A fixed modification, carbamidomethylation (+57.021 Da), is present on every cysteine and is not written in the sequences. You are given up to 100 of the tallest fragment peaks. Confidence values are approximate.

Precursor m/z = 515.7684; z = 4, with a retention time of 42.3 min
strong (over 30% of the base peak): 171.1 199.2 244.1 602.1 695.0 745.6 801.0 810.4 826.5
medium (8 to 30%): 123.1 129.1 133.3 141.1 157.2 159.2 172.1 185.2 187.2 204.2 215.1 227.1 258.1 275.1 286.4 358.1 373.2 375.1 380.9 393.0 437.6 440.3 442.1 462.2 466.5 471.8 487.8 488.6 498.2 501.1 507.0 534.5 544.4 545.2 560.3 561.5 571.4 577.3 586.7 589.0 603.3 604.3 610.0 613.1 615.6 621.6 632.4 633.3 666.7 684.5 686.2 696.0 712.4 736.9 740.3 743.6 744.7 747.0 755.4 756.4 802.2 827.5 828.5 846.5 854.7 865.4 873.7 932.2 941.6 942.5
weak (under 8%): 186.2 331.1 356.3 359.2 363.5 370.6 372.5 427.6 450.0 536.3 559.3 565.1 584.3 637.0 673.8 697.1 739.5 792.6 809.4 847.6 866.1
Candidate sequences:
- VVDQETGEDLTEKLKAER	0.99
Modified residues: none; Chemical formula: C86H146N24O34; Share of listed intensity explained: 27%; Bond coverage: 7 of 17; Protein: Polyribonucleotide nucleotidyltransferase (pnp, A9W8P8); Protein positions: 692-709; Organism: Methylorubrum extorquens; Residues the ladder does not order: D3-Q4, G7-E8, D9-E12, K13-K15, A16-R18
Fragment matches: a2 (171.1), b2 (199.2), y3 (375.1), b4 (442.1), b5 (571.4), y10 2+ (602.1), y12 2+ (695.0), y6 (744.7), y13 2+ (745.6), y14-H2O 2+ (801.0)

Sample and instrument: The sample was taken from Methylorubrum extorquens PA1. Digestion enzyme: trypsin. Setup: Orbitrap Fusion, HCD. Fragment tolerance: 0.5 m/z.